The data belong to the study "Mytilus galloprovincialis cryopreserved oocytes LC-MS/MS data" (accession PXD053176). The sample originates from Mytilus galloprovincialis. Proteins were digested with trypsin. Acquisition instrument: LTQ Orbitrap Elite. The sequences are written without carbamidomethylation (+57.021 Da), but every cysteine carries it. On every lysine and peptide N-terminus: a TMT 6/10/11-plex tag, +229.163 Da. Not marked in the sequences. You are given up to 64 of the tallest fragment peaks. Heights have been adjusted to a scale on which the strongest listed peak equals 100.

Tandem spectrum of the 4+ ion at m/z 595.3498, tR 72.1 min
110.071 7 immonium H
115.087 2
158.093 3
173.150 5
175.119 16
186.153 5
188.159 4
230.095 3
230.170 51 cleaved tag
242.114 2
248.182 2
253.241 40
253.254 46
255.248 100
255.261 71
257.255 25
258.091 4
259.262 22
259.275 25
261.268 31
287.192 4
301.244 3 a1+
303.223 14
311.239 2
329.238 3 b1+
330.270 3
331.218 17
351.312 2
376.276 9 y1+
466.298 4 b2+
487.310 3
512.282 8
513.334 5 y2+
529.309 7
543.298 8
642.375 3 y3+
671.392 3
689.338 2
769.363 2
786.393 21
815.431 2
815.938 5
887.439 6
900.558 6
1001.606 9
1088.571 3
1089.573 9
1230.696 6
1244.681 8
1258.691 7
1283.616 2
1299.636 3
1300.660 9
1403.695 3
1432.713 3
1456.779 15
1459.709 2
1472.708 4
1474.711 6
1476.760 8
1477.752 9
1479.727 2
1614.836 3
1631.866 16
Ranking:
1) VHLDKTQQTNIEHK (prob. 0.90)
Mods: only the fixed ones
Bond coverage: 5 of 13
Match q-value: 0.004
Source protein: 40S ribosomal protein S7 (MGAL_10B002301, A0A8B6BRR2)
Precursor neutral mass: 2377.370 Da
Order not shown by the fragments: L3-I11
Probably co-isolated: TPDKTPCPSGLR (3+, m/z 596.33): 175.12 y1+, 529.31 y5+, 543.30 b3+, 689.34 y6+, 786.39 y7+, 887.44 y8+, 900.56 b4+, 1001.61 b5+, 1258.69 b7+, 1456.78 y11+